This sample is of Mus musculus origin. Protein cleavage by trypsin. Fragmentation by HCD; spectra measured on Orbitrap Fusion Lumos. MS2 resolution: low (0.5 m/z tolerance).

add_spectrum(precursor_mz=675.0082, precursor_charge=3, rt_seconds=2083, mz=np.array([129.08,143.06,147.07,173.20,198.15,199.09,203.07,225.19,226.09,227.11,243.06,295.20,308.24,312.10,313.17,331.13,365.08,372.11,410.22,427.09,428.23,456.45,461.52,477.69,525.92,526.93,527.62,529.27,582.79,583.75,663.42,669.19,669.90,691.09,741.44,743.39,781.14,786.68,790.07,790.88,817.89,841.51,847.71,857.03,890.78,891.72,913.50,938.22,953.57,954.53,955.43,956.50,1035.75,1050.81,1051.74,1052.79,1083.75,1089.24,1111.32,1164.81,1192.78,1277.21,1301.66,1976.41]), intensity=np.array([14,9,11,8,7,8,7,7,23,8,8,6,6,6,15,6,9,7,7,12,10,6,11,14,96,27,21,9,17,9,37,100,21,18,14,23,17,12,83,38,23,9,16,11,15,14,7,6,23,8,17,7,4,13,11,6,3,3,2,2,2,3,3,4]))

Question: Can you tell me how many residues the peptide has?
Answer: The peptide has 18 residues.

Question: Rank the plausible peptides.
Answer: QNSDPTSENPPLPTRIEK
Estimated confidence: secure, 99%

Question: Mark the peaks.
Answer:
129.08 y1-H2O
147.07 y1
225.19 b2-H2O
226.09 b2-NH3
243.06 b2
312.10 b3-H2O
313.17 b3-NH3
427.09 b4-H2O
525.92 y9++
582.79 y10++
669.19 precursor-H2O+++
691.09 y12++
741.44 y13++
743.39 y6
781.14 y14-H2O++
790.07 y14++
817.89 b15++
847.71 y15++
890.78 y16++
953.57 y8
954.53 y8 isotope
955.43 b9-H2O
956.50 b9-H2O isotope
1050.81 y9
1164.81 y10